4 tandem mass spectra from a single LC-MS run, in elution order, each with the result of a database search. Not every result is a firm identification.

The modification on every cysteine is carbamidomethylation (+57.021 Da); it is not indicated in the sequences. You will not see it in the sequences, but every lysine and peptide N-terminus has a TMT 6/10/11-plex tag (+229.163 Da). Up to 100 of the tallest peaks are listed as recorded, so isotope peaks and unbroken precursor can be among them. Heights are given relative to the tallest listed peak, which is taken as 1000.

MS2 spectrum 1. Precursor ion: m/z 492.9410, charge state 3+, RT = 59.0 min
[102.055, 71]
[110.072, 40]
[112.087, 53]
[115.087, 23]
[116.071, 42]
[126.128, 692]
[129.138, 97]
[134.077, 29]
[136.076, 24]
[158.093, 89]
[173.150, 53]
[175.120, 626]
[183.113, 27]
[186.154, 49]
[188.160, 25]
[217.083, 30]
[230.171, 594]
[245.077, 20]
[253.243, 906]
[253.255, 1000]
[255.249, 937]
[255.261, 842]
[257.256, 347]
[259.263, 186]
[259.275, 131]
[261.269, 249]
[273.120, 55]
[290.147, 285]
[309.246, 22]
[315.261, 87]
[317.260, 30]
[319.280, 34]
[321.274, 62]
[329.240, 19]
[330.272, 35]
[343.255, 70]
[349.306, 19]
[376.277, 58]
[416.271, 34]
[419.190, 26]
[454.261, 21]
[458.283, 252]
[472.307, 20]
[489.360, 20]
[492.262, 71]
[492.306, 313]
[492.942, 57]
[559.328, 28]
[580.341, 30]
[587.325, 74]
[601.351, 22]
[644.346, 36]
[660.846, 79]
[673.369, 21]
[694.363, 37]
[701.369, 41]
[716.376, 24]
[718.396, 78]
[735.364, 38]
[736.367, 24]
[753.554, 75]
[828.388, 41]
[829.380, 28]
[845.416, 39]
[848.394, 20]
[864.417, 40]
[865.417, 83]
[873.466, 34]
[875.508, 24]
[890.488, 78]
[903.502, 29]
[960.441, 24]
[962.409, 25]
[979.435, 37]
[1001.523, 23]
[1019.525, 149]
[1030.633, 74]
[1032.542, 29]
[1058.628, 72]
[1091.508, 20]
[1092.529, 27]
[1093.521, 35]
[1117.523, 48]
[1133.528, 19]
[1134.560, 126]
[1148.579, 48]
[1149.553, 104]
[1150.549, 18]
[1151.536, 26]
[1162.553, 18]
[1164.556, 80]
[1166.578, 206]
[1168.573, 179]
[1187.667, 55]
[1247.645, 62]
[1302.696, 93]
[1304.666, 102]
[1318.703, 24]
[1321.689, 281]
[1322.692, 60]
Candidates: {"IDEGGKEDR": "99%"}
Modified residues: only the fixed ones
Cleavages seen: 8 of 8
Source protein: E3 UFM1-protein ligase 1-like N-terminal domain-containing protein (MGAL_10B083508, A0A8B6DA50)
Location: 405-413
Taxon: Mytilus galloprovincialis
Fragment ions:
175.120 y1
290.147 y2
419.190 y3
890.488 y6
1019.525 y7
1134.560 y8
343.255 b1
458.283 b2
587.325 b3
644.346 b4
701.369 b5
1058.628 b6
1187.667 b7
1302.696 b8
158.093 y1-NH3
273.120 y2-NH3
873.466 y6-NH3
1001.523 y7-H2O
315.261 a1
559.328 a3
673.369 a5
1030.633 a6
492.942 parent+++
472.307 internal-GGK
601.351 internal-EGGK
102.055 Imm-E
112.087 Imm-R-NH3
230.171 cleaved tag
126.128 tag reporter
129.138 tag reporter

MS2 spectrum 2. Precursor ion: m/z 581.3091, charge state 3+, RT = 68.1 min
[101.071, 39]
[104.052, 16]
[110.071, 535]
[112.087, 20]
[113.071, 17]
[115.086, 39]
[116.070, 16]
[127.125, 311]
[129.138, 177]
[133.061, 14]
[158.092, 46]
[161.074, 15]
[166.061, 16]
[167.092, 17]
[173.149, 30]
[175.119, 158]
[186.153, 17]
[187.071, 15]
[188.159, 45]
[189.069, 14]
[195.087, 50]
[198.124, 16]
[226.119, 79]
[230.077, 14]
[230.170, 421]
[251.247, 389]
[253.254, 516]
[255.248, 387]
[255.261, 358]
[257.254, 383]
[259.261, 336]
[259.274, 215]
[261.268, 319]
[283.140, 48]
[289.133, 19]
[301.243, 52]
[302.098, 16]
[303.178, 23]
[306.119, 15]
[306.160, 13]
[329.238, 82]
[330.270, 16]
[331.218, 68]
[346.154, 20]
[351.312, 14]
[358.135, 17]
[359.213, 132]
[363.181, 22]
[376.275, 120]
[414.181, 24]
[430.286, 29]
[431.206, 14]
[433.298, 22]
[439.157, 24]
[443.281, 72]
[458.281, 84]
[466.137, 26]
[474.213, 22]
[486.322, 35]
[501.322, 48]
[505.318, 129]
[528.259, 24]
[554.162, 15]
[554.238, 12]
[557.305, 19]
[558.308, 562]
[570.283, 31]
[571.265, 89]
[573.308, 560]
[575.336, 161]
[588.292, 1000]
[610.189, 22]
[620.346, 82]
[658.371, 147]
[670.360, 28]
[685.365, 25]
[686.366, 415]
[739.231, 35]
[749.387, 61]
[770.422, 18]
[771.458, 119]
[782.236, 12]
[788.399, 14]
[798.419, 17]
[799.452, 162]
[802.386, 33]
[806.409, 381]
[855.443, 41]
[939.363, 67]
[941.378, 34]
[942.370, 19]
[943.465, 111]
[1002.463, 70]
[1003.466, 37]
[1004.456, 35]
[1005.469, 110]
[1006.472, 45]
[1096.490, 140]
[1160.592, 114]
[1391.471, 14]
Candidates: {"VNDQLHGEDEK": "99%"}
Modified residues: only the fixed ones
Cleavages seen: 10 of 10
Source protein: Innexin (inx, A0A8B6GUK6)
Location: 333-343
Taxon: Mytilus galloprovincialis
Fragment ions:
376.275 y1
505.318 y2
620.346 y3
749.387 y4
806.409 y5
943.465 y6
329.238 b1
443.281 b2
558.308 b3
686.366 b4
799.452 b5
788.399 y5-H2O
301.243 a1
658.371 a4
771.458 a5
302.098 internal-GED
358.135 internal-NDQ
439.157 internal-HGED
101.071 Imm-Q
110.071 Imm-H
230.170 cleaved tag
127.125 tag reporter
129.138 tag reporter

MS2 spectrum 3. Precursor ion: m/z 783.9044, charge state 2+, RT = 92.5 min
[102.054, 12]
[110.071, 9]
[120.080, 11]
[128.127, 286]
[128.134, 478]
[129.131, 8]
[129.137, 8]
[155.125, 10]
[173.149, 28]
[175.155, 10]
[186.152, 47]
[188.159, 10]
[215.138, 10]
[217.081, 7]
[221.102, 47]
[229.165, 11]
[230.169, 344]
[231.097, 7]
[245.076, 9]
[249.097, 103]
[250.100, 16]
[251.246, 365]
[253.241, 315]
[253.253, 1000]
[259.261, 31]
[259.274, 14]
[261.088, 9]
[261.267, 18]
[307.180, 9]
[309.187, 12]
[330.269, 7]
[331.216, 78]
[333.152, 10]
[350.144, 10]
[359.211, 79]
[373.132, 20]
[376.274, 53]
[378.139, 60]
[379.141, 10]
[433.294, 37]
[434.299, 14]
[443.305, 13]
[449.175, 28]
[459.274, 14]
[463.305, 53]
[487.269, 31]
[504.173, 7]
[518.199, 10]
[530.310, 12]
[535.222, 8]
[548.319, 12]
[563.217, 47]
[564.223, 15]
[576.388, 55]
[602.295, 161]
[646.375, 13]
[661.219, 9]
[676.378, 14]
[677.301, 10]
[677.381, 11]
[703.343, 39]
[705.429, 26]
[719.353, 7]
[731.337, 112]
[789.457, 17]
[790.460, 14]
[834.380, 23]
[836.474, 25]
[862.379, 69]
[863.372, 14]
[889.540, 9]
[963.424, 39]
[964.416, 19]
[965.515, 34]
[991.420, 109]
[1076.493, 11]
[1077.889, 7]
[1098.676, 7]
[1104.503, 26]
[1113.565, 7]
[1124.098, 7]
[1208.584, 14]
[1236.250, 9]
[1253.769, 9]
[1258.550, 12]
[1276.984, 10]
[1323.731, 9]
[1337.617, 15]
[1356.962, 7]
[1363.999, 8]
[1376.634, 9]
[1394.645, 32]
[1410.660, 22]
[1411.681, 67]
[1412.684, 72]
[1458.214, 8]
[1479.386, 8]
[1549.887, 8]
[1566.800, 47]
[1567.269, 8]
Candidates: {"ENEMEEISK": "40%", "ENMEEEISK": "35%", "other": "25%"}
The order of two neighbouring residues is in doubt.
Fragment ions, assuming the first:
376.274 y1
463.305 y2
576.388 y3
705.429 y4
965.515 y6
359.211 b1
602.295 b3
862.379 b5
991.420 b6
1104.503 b7
331.216 a1
834.380 a5
963.424 a6
1566.800 parent
102.054 Imm-E
230.169 cleaved tag
128.127 tag reporter
128.134 tag reporter
129.131 tag reporter
129.137 tag reporter

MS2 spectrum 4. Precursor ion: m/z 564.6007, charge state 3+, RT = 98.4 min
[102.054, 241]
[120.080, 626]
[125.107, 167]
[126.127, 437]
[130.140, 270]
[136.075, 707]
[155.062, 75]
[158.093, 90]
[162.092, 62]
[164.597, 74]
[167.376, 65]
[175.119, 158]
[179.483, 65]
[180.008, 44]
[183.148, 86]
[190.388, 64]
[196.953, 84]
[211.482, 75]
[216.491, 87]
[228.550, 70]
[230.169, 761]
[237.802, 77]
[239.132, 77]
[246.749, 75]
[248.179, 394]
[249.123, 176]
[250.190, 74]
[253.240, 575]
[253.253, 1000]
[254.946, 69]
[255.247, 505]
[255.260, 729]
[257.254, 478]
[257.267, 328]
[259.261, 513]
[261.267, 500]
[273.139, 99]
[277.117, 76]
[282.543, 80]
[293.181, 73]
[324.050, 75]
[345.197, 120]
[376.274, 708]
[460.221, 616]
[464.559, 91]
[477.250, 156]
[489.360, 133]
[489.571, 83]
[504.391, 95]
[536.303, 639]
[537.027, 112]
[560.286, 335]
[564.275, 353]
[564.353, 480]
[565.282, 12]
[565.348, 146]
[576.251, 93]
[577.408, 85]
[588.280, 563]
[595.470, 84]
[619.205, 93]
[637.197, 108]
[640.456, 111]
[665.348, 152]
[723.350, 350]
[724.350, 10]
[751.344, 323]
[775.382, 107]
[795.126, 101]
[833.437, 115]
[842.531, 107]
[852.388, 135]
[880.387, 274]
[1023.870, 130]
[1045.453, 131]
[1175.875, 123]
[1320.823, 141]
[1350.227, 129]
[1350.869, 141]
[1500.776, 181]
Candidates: {"DDQYEFECK": "99%"}
Modified residues: only the fixed ones
Cleavages seen: 8 of 8
Source protein: RRM domain-containing protein (MGAL_10B037516, A0A8B6ER87)
Location: 318-326
Taxon: Mytilus galloprovincialis
Fragment ions:
376.274 y1
536.303 y2
665.348 y3
345.197 b1
460.221 b2
588.280 b3
751.344 b4
880.387 b5
560.286 a3
723.350 a4
852.388 a5
102.054 Imm-E
120.080 Imm-F
136.075 Imm-Y
230.169 cleaved tag
126.127 tag reporter
130.140 tag reporter
724.350 a4 isotope

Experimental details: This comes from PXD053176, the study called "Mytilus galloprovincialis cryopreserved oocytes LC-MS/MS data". The biological material was derived from Mytilus galloprovincialis. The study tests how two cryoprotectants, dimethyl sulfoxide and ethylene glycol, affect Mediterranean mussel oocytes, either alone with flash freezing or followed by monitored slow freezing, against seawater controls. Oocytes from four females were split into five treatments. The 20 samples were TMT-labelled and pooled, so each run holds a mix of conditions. Sample details: material: oocytes; multiplexed conditions: seawater control, DMSO 1.5 M, ethylene glycol 1.5 M, each cryoprotectant with flash freezing or monitored slow freezing; fraction: 1. The digest was prepared with trypsin. Instrument for these spectra: LTQ Orbitrap Elite.